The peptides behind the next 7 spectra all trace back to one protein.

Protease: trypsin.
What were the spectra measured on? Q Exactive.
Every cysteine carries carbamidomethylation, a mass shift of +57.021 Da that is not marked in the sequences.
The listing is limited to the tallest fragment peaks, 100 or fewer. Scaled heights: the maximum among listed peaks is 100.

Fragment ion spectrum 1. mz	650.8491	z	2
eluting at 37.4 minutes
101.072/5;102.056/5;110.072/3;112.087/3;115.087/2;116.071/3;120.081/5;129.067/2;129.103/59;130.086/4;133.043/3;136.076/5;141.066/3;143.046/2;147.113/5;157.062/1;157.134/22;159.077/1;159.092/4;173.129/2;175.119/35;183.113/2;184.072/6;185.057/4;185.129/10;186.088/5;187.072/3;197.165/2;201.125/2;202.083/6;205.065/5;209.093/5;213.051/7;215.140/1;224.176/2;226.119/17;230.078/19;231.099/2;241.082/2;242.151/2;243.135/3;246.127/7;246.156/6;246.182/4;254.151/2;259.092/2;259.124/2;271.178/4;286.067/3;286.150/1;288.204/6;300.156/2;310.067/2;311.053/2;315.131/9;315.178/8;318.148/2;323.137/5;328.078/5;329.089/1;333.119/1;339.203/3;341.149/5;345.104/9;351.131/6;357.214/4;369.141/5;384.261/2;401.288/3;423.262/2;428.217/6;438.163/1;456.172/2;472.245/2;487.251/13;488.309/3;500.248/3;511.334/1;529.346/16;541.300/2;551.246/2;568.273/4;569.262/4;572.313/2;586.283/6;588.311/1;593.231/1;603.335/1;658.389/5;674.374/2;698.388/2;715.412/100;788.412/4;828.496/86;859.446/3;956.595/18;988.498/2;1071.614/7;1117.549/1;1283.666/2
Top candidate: NDDKLGEQLLR
Match confidence: confident
Ion assignments:
y6: 715.412
y7: 828.496
y1: 175.119
b2: 230.078
y8: 956.595
y4: 529.346
int(GEQ): 315.131
b3: 345.104
y9: 1071.614
b2-NH3: 213.051
int(LGEQ): 428.217
a2: 202.083
b5: 586.283
y2: 288.204
y5: 658.389
immonium Q: 101.072
b3-NH3: 328.078
immonium E: 102.056
b5-NH3: 569.262
y2-NH3: 271.178
int(DKL): 357.214
b5-H2O: 568.273
int(GE): 187.072
immonium R-NH3: 112.087
y3: 401.288
y3-NH3: 384.261
int(LGE): 300.156
b4-NH3: 456.172
int(QL): 242.151
y6-NH3: 698.388
int(GE-CO): 159.077
y4-H2O: 511.334

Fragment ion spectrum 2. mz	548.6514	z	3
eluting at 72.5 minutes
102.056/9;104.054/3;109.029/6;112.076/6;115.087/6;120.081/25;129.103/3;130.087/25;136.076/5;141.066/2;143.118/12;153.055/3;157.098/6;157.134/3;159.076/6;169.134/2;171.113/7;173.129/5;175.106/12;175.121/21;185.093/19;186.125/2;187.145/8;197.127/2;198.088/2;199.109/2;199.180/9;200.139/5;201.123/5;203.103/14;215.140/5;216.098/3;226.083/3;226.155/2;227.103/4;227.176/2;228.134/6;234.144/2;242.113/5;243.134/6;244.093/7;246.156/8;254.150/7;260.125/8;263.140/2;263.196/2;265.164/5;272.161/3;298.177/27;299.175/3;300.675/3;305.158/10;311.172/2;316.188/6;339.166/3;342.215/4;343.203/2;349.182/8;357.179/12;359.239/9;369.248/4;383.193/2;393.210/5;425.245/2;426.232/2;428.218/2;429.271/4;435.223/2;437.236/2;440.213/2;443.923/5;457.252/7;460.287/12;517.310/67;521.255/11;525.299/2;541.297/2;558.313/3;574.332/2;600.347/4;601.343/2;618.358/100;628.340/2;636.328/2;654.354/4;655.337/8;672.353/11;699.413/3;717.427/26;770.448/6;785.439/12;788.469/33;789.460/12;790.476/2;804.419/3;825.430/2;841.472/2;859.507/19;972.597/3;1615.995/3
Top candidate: TTLIENLAAVTGTIAR
Match confidence: confident
Ion assignments:
y6: 618.358
y5: 517.310
y8: 788.469
b3-H2O: 298.177
y7: 717.427
y1: 175.121
y9: 859.507
b2-H2O: 185.093
b2: 203.103
a2: 175.106
y4: 460.287
b7: 785.439
int(AV-CO): 143.118
int(IEN): 357.179
b6: 672.353
immonium E: 102.056
int(LI-CO): 199.180
y3: 359.239
y2: 246.156
int(TL-CO): 187.145
b6-NH3: 655.337
int(TGT): 260.125
int(EN): 244.093
int(AVT-H2O): 254.150
int(AV): 171.113
b3: 316.188
int(TG): 159.076
int(IE): 243.134
y8-H2O: 770.448
int(NL): 228.134
int(VT): 201.123
int(TGT-H2O): 242.113
int(TL): 215.140
int(NL-CO): 200.139
int(VT-CO): 173.129
y6-H2O: 600.347
b6-H2O: 654.354
b4: 429.271
y3-NH3: 342.215
b5: 558.313
int(EN-CO): 216.098
y6-H2O++: 300.675
y7-H2O: 699.413
int(IEN-H2O): 339.166
y10: 972.597
int(EN-H2O): 226.083
int(AVT): 272.161
int(TG-H2O): 141.066
int(LI): 227.176
int(TL-H2O): 197.127
int(ENLA): 428.218

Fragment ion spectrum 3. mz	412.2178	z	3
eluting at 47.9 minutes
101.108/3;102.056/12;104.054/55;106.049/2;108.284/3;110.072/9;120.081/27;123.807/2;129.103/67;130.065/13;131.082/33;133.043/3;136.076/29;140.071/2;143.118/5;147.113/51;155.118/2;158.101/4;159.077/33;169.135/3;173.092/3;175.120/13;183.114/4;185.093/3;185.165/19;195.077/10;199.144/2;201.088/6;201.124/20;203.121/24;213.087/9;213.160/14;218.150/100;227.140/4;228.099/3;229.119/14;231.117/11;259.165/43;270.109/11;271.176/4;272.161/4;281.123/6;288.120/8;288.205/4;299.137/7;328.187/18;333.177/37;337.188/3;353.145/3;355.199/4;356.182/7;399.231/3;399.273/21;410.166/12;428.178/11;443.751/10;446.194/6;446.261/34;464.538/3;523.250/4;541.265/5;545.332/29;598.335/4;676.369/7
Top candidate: SAETGLMVLDAK
Match confidence: confident
Ion assignments:
y2: 218.150
y1-H2O: 129.103
immonium M: 104.054
y1: 147.113
y3: 333.177
y4: 446.261
a2: 131.082
b2: 159.077
y5: 545.332
int(MV-CO): 203.121
y2-NH3: 201.124
int(VL-CO): 185.165
int(VLD): 328.187
int(LD): 229.119
int(VL): 213.160
immonium E: 102.056
b3-H2O: 270.109
b5-H2O: 428.178
int(MV): 231.117
b3: 288.120
y6: 676.369
int(AE): 201.088
b5: 446.194
b6-H2O: 541.265
int(TGL): 272.161
int(AE-CO): 173.092
immonium K: 101.108

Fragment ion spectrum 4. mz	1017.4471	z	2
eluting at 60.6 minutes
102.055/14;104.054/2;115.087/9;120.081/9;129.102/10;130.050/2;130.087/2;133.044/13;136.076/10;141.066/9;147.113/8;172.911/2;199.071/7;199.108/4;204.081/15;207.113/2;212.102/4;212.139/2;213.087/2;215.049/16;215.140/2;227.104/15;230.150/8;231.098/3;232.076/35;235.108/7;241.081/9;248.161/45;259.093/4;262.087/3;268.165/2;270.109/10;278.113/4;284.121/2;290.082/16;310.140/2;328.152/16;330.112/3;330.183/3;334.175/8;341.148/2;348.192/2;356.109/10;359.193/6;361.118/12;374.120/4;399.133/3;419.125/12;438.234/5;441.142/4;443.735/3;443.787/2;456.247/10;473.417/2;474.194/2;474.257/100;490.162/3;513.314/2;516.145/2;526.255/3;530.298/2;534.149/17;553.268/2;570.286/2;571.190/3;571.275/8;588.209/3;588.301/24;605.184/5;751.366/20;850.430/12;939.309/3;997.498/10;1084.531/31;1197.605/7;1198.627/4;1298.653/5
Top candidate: ACEEDMTLSFVYNPETK
Match confidence: confident
Ion assignments:
y4: 474.257
y2: 248.161
b2: 232.076
y9: 1084.531
y5: 588.301
y6: 751.366
int(CEED): 534.149
int(PET): 328.152
int(CE): 290.082
a2: 204.081
int(PE): 227.104
immonium E: 102.055
immonium C(cam): 133.044
int(CEE): 419.125
y7: 850.430
b3: 361.118
int(EED-H2O): 356.109
immonium Y: 136.076
y4-H2O: 456.247
y1-H2O: 129.102
y8: 997.498
int(EE-H2O): 241.081
immonium F: 120.081
y5-NH3: 571.275
y1: 147.113
y2-H2O: 230.150
int(SFV): 334.175
int(SF): 235.108
y10: 1197.605
y3-H2O: 359.193
b5: 605.184
y11: 1298.653
int(NP): 212.102
int(EE): 259.093
int(YN): 278.113
int(PE-CO): 199.108
int(EED): 374.120
int(LSF-H2O): 330.183
b4: 490.162
int(CE-CO): 262.087
int(ET): 231.098
int(TL): 215.140
y5-H2O: 570.286
int(ET-H2O): 213.087
int(PET-H2O): 310.140
y1-NH3: 130.087
immonium M: 104.054
int(NPE): 341.148
int(LSF): 348.192
int(SF-CO): 207.113

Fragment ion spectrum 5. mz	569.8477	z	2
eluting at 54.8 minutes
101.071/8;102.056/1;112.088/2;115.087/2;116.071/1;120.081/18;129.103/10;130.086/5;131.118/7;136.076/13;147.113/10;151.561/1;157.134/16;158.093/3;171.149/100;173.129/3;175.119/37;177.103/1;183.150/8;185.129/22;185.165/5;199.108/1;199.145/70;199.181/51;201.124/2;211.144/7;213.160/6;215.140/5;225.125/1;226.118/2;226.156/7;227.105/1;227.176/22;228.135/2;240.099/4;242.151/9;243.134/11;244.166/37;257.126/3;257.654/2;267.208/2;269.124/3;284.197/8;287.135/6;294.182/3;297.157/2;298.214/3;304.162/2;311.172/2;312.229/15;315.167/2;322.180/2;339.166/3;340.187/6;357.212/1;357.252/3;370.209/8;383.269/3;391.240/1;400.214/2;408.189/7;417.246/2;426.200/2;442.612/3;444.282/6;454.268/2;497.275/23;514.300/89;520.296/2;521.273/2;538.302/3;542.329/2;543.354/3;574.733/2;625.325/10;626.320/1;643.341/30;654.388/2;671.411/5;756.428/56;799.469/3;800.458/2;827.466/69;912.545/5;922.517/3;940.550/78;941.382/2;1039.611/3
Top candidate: VVLAIEPLER
Match confidence: confident
Ion assignments:
a2: 171.149
y4: 514.300
y8: 940.550
b2: 199.145
y7: 827.466
y6: 756.428
y1: 175.119
y5: 643.341
y4-NH3: 497.275
int(LA): 185.129
int(LA-CO): 157.134
b3: 312.229
int(IE): 243.134
int(PL-CO): 183.150
int(VLA): 284.197
int(PL): 211.144
y2-NH3: 287.135
int(VL): 213.160
int(IEP): 340.187
int(VL-CO): 185.165
int(IE-CO): 215.140
y9: 1039.611
int(LAI): 298.214
y1-NH3: 158.093
b4: 383.269
y2: 304.162
immonium R-NH3: 112.088
y3: 417.246
int(IEP-H2O): 322.180
int(IE-H2O): 225.125
int(EP): 227.105
int(EP-CO): 199.108
immonium E: 102.056
y5-NH3: 626.320

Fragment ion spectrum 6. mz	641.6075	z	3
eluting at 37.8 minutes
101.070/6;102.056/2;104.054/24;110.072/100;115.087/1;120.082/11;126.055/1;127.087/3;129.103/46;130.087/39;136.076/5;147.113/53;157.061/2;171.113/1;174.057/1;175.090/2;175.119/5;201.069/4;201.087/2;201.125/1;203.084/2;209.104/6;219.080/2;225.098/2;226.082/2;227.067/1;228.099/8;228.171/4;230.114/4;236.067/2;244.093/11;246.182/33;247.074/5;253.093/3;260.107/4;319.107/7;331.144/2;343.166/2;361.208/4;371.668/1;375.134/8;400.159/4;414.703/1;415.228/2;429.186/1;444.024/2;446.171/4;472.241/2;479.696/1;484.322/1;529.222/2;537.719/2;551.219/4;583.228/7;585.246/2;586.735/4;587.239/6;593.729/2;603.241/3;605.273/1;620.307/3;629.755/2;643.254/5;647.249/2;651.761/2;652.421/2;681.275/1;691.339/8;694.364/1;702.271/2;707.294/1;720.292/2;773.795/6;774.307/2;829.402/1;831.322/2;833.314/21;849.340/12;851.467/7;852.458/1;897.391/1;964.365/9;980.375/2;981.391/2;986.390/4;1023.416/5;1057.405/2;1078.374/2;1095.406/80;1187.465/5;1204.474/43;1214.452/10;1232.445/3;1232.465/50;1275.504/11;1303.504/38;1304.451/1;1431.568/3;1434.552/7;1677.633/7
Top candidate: MDEDRADFDHAMQDVK
Match confidence: confident
Ion assignments:
immonium H: 110.072
b9: 1095.406
y1: 147.113
b10: 1232.465
y1-H2O: 129.103
a10: 1204.474
y1-NH3: 130.087
b11: 1303.504
y2: 246.182
immonium M: 104.054
b7: 833.314
immonium F: 120.082
int(QD): 244.093
a11: 1275.504
b10-H2O: 1214.452
y6: 691.339
int(MQD): 375.134
b12: 1434.552
b14: 1677.633
int(HA): 209.104
immonium Q: 101.070
b2: 247.074
b11-H2O++: 643.254
y3: 361.208
int(MQ): 260.107
y2-H2O: 228.171
int(FDH): 400.159
int(AMQD): 446.171
y5: 620.307
int(DH): 253.093
int(DH-CO): 225.098
int(AM-CO): 175.090
a2: 219.080
immonium E: 102.056
b8: 980.375
int(AM): 203.084
b9-NH3: 1078.374
y4-NH3: 472.241
int(AMQ): 331.144
b5: 647.249
y7++: 414.703

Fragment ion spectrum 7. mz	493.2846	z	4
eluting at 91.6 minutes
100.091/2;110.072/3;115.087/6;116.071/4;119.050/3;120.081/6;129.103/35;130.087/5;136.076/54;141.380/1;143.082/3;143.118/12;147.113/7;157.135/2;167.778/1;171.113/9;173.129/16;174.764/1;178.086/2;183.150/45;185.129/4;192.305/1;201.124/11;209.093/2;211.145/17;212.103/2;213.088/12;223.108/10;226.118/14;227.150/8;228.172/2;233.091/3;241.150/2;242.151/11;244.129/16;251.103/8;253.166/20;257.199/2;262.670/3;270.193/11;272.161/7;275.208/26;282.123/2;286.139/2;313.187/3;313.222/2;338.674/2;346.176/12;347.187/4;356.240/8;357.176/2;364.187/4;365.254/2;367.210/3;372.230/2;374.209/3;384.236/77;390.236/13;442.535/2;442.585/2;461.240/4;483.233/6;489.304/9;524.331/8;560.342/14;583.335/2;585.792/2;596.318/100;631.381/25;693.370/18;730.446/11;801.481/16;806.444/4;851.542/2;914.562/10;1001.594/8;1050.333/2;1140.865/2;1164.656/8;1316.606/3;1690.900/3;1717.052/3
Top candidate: LRNPDPIYSLAVAAVDKK
Match confidence: confident
Ion assignments:
b5: 596.318
b3: 384.236
immonium Y: 136.076
int(PI-CO): 183.150
y1-H2O: 129.103
y2: 275.208
y6: 631.381
b2-NH3: 253.166
b6: 693.370
int(PI): 211.145
int(DK): 244.129
int(SL-CO): 173.129
y8: 801.481
y5: 560.342
y3: 390.236
int(IYS-H2O): 346.176
int(AV-CO): 143.118
int(PD): 213.088
y7: 730.446
int(AVA): 242.151
b2: 270.193
int(SL): 201.124
int(YS-CO): 223.108
y9: 914.562
int(AV): 171.113
y4: 489.304
y11: 1164.656
y10: 1001.594
a3: 356.240
int(YS): 251.103
y5-NH3++: 272.161
y1: 147.113
int(AA-CO): 115.087
int(RNPD): 483.233
y1-NH3: 130.087
int(LA): 185.129
int(PIYS): 461.240
b7: 806.444
b6++: 347.187
int(IYS): 364.187
int(AVAA): 313.187
int(AA): 143.082
int(YS-H2O): 233.091
int(PIY): 374.209
b3-NH3: 367.210
y2-H2O: 257.199
y3-H2O: 372.230
int(LA-CO): 157.135
int(AAVD): 357.176
int(NP): 212.103
b6-NH3++: 338.674
b4++: 241.150
int(AVD): 286.139

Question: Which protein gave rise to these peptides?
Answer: Elongation factor G (HMPREF9195_01723, A0AA87TE98, Treponema medium).

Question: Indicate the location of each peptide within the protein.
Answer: TTLIENLAAVTGTIAR (22-37), SAETGLMVLDAK (96-107), MDEDRADFDHAMQDVK (135-150), LRNPDPIYSLAVAAVDKK (393-410), NDDKLGEQLLR (411-421), ACEEDMTLSFVYNPETK (422-438), VVLAIEPLER (501-510).

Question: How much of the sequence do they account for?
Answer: Coverage by residue: 100 of 692 (14%).